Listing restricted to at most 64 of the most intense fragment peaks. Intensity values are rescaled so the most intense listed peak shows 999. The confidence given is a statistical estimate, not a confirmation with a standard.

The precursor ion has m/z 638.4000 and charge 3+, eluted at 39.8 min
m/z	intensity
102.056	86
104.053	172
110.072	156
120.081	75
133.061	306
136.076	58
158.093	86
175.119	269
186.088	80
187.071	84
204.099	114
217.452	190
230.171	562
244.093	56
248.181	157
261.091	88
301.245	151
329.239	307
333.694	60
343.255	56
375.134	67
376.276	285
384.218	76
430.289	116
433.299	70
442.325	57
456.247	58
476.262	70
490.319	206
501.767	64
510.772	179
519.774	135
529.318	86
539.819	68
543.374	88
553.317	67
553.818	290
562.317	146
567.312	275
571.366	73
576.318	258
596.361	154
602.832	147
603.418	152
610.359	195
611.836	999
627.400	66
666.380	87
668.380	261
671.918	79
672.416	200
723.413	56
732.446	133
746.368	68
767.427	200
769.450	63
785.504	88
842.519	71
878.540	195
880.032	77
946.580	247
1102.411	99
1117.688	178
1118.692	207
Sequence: [+229.1629]-VIEPLK[+229.1629]DFHK[+229.1629] (prob. 90%)
PTMs: a TMT 6/10/11-plex tag on the N-terminus, a TMT 6/10/11-plex tag on K6 and a TMT 6/10/11-plex tag on K10; Molecular formula: C82[13C]12H152N17[15N]3O21; Error: +1.4 ppm; Share of listed intensity explained: 20%; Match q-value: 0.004; From protein: GMP synthase [glutamine-hydrolyzing] (Gmps, Q4V7C6); Position in protein: 407-416; Neutral mass: 1912.178 Da; Order not fixed by the main ion series: P4-D7, F8-H9
Peak labels: 376.276 is y1, 671.918 is y7 2+, 329.239 is b1, 442.325 is b2, 571.366 is b3, 627.400 is b7 2+, 301.245 is a1, 543.374 is a3, 102.056 is imm E, 110.072 is imm H, 120.081 is imm F, 230.171 is whole tag

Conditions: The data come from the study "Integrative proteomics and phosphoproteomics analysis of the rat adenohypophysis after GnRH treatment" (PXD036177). The sample analysed here came from Rattus norvegicus. Sample details: material: adenohypophysis; multiplexed conditions: negative control and GnRH (gonadorelin) treated. The peptides come from proteins digested with trypsin. Acquired on Q Exactive HF with HCD.